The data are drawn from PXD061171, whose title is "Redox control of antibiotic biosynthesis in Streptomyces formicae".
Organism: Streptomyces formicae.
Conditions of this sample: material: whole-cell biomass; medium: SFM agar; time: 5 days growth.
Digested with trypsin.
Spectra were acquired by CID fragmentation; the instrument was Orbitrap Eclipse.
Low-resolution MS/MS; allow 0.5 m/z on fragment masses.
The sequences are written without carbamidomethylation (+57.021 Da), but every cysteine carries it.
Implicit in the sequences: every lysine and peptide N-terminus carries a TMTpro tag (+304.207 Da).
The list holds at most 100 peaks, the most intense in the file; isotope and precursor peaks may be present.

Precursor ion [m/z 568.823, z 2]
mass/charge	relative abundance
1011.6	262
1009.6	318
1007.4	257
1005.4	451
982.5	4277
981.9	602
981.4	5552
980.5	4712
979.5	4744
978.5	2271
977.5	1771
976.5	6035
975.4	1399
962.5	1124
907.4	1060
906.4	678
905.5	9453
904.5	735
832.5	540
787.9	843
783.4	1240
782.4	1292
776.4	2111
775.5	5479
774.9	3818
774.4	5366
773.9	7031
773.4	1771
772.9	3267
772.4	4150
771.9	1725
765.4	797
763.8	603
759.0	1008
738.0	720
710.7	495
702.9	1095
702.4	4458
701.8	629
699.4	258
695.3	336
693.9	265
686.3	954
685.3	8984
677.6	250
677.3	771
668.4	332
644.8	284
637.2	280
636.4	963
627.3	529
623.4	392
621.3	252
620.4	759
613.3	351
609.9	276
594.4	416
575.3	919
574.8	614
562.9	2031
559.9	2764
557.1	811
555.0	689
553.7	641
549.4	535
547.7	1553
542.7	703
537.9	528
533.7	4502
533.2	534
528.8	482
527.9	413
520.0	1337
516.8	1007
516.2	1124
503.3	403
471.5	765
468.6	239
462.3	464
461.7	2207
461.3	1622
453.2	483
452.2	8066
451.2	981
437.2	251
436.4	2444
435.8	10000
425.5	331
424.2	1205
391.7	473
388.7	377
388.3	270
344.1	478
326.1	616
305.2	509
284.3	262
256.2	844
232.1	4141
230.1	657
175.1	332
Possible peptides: {"FPAGVEGR": "99%"}
Chemical formula: C45[13C]7H82N12[15N]2O14 | Theoretical neutral mass: 1135.6310 Da | Share of listed intensity explained: 24% | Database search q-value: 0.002
Interpreted peaks: y1 = 175.1, y2 = 232.1, a1 = 424.2, b1 = 452.2, b1 13C = 453.2, b2 = 549.4, precursor-H2O++ = 559.9, b3 = 620.4, b3 13C = 621.3, y7-NH3 = 668.4, b4 = 677.3, y7 = 685.3, y7 13C = 686.3, b6 = 905.5, b6 13C = 906.4, b7 = 962.5